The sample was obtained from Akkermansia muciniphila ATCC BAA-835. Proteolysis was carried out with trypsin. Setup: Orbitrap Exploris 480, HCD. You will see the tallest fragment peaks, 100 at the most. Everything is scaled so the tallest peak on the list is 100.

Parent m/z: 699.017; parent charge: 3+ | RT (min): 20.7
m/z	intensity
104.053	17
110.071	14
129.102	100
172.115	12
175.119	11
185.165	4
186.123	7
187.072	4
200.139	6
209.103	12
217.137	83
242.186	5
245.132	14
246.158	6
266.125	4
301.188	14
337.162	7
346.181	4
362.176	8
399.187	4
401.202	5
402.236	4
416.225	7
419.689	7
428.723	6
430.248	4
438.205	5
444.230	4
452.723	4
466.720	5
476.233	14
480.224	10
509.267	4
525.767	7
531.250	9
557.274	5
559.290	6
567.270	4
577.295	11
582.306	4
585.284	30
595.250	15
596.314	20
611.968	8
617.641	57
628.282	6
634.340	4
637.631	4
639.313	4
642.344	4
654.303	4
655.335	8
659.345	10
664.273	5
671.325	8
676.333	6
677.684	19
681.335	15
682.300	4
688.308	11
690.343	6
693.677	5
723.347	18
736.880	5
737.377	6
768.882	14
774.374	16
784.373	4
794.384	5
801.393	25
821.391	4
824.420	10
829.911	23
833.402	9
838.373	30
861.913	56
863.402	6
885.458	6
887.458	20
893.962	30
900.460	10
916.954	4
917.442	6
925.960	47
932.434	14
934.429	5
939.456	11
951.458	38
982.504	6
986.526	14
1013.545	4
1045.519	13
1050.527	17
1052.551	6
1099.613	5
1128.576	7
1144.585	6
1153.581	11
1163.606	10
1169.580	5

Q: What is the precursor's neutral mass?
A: M = (m/z − 1.00728) × 3 = 2094.029 Da.

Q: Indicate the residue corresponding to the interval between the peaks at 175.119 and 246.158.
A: A gap of 71.039 fits alanine (A), residue mass 71.037.

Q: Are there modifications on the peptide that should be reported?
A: Yes, oxidation on M16.

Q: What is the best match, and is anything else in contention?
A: MIKGEGQGMLVLDKDM(ox)SAR, 99%

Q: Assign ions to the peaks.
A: 104.053 -> imm(M) | 175.119 -> y1 | 186.123 -> int KG | 187.072 -> int GE | 217.137 -> a2 | 242.186 -> int IK | 245.132 -> b2 | 246.158 -> y2 | 362.176 -> y6(2+) | 401.202 -> b8(2+) | 416.225 -> y4-64 | 419.689 -> y7(2+) | 430.248 -> b4 | 444.230 -> y8-64(2+) | 466.720 -> b9(2+) | 476.233 -> y8(2+) | 480.224 -> y4 | 525.767 -> y9(2+) | 531.250 -> y5-64 | 559.290 -> b5 | 582.306 -> y10(2+) | 595.250 -> y5 | 617.641 -> y17(3+) | 639.313 -> y11-17(2+) | 655.335 -> y18(3+) | 659.345 -> y6-64 | 677.684 -> prec-64(3+) | 723.347 -> y6 | 736.880 -> y14-64(2+) | 737.377 -> y14-64(2+) isotope | 768.882 -> y14(2+) | 774.374 -> y7-64 | 784.373 -> b8-17 | 801.393 -> b8 | 829.911 -> y16-64(2+) | 833.402 -> y15(2+) | 838.373 -> y7 | 861.913 -> y16(2+) | 887.458 -> y8-64 | 893.962 -> y17-64(2+) | 916.954 -> y17-18(2+) | 917.442 -> y17-17(2+) | 925.960 -> y17(2+) | 932.434 -> b9 | 934.429 -> y8-17 | 951.458 -> y8 | 982.504 -> y18(2+) | 986.526 -> y9-64 | 1045.519 -> b10 | 1050.527 -> y9 | 1099.613 -> y10-64 | 1144.585 -> b11 | 1163.606 -> y10